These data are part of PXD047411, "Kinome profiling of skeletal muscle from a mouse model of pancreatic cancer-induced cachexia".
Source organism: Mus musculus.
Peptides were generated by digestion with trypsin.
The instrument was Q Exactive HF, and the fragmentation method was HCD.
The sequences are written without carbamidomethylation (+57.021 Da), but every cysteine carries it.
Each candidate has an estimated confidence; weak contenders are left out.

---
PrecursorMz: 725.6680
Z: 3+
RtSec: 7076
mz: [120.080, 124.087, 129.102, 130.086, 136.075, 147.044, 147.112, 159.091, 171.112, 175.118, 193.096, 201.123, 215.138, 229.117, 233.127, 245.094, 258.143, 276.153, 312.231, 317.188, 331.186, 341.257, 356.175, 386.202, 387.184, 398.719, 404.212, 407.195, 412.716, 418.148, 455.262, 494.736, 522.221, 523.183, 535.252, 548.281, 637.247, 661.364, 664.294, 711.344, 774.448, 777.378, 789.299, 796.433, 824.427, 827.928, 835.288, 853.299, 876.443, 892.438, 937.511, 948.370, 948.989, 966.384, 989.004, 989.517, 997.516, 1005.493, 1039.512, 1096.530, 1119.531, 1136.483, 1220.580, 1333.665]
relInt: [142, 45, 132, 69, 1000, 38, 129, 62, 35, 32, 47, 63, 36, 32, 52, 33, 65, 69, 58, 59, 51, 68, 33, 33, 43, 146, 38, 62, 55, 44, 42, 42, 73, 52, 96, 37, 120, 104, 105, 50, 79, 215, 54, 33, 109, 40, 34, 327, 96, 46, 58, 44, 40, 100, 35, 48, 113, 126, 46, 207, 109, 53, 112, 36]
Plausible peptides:
#1 PM[+15.9949]YDGGTDIIGYVLEMQEK (65%)
#2 P[+15.9949]MYDGGTDIIGYVLEMQEK (35%)
Protein's organism: Mus musculus
Peak identities for the leading candidate: 147.112: y1 | 276.153: y2 | 404.212: y3 | 535.252: y4 | 664.294: y5 | 777.378: y6 | 876.443: y7 | 1039.512: y8 | 1096.530: y9 | 245.094: b2 | 523.183: b4 | 853.299: b8 | 966.384: b9 | 1136.483: b11 | 129.102: y1-H2O | 130.086: y1-NH3 | 258.143: y2-H2O | 386.202: y3-H2O | 387.184: y3-NH3 | 789.299: b8-CH4SO | 835.288: b8-H2O | 948.370: b9-H2O | 171.112: int. IG | 201.123: int. DI-CO | 229.117: int. DI | 136.075: immonium Y